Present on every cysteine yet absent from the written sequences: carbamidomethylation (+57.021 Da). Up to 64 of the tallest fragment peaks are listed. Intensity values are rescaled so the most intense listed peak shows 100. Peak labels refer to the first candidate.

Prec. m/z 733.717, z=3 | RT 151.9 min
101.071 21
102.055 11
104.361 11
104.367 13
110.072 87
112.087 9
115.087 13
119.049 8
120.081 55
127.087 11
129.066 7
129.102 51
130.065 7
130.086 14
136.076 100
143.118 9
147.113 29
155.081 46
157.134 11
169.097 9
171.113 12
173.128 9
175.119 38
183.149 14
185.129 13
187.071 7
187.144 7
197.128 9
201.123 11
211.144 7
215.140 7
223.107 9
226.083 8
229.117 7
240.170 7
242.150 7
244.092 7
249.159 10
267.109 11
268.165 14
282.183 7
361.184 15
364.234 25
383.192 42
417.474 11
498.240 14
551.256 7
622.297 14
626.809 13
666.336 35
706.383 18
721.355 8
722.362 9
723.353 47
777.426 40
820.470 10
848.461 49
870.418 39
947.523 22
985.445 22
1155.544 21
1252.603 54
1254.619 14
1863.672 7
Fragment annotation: 175.119 (y1); 361.184 (y3); 498.240 (y4); 666.336 (y6); 723.353 (y7); 870.418 (y8); 985.445 (y9); 1155.544 (y11); 1252.603 (y12); 626.809 (y12^2); 364.234 (b3); 706.383 (b7); 777.426 (b8); 848.461 (b9); 947.523 (b10); 820.470 (a9); 127.087 (int(PG-CO)); 143.118 (int(VA-CO)); 155.081 (int(PG)); 169.097 (int(PA)); 171.113 (int(VA)); 187.071 (int(EG)); 197.128 (int(VP)); 201.123 (int(LD-CO)); 226.083 (int(EGG-H2O)); 229.117 (int(LD)); 242.150 (int(VAA)); 244.092 (int(EGG)); 267.109 (int(HE)); 268.165 (int(AVP)); 383.192 (int(PGLD)); 102.055 (immonium E); 110.072 (immonium H); 112.087 (immonium R-NH3); 120.081 (immonium F)
Plausible peptides:
- LLHEGGVAAVPGLDFGPAHGER	confident, 99%
Bond coverage: 13 of 21 | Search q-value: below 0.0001 | Observed mass: 2198.129 Da | Order not shown by the fragments: L1-H3, E4-V7, G12-L13, P17-A18, G20-E21

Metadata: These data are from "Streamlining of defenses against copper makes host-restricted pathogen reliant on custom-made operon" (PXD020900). The sample derives from Bordetella bronchiseptica. Sample conditions: material: cells; medium: Stainer-Scholte medium. Peptides were produced with trypsin as the protease. For these measurements the instrument was Q Exactive.